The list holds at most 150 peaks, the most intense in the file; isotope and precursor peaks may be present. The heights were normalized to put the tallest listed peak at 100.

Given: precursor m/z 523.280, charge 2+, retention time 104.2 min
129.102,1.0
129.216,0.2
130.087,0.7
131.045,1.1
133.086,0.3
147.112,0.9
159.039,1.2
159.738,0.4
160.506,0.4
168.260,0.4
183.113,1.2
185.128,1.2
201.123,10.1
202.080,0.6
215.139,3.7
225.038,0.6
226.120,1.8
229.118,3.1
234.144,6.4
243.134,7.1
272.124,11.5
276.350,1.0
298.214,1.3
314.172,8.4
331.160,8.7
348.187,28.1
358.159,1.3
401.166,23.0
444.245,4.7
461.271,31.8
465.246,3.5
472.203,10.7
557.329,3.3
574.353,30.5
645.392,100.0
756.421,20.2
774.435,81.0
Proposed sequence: [+43.0058]-DLEALLNSK (prob. 90%)
PTMs: carbamylation on the N-terminus
Elemental formula: C44H76N12O17
Bonds covered: 8 of 8
Species: Homo sapiens
Measured neutral mass: 1044.545 Da
Stretches of unproven order: none
Identified fragments:
y1-H2O 129.102
y1-NH3 130.087
a1 131.045
y1 147.112
b1 159.039
AL internal 185.128
NS internal 202.080
LE-CO internal 215.139
y2 234.144
LE internal 243.134
b2 272.124
ALL internal 298.214
LEA internal 314.172
y3-NH3 331.160
y3 348.187
b3 401.166
y4-NH3 444.245
y4 461.271
b4 472.203
y5-NH3 557.329
y5 574.353
y6 645.392
y7-H2O 756.421
y7 774.435

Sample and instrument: Sample from Homo sapiens. The sample was digested using trypsin. Mass spectrometer: Q Exactive.